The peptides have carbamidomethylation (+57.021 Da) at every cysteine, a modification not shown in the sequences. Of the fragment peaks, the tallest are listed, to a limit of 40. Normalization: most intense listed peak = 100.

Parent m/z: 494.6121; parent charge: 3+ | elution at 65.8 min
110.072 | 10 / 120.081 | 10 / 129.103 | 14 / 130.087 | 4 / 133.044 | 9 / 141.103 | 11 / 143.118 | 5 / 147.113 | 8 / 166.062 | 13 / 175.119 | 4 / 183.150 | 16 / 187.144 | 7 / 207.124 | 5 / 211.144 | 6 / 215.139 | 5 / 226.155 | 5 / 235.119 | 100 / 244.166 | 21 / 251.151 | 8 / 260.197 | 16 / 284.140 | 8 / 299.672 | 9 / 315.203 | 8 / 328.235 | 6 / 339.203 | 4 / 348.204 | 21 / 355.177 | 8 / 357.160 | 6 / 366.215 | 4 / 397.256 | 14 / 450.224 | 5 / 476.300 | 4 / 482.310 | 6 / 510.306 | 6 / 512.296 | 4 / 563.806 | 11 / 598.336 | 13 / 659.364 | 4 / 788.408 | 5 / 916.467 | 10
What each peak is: 175.119 = y1 | 512.296 = y4 | 659.364 = y5 | 788.408 = y6 | 916.467 = y7 | 563.806 = y9^2+ | 450.224 = y7-NH3^2+ | 339.203 = b2-NH3 | 328.235 = a2 | 110.072 = imm H | 120.081 = imm F
Possible sequences:
- K(gg)LPIQEFHLSR [almost certain]
Modified residues: a diglycine remnant of ubiquitin on K1
Elemental formula: C67H108N20O18
Precursor error: -0.4 ppm
Bond coverage: 6 of 10
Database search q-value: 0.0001
Precursor neutral mass: 1480.814 Da

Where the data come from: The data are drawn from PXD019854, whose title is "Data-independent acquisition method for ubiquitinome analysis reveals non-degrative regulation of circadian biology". Sample: Homo sapiens. Sample details: strain: U2OS; material: cells; treatment: MG132 (proteasome inhibitor); dose: 10 µM; time: 4 h; medium: DMEM with 10% fetal bovine serum; extract: diGly (K-ε-GG) antibody enrichment; fraction: pool P1. Proteolysis: trypsin. Mass spectrometer: Q Exactive. Fragmentation method: HCD.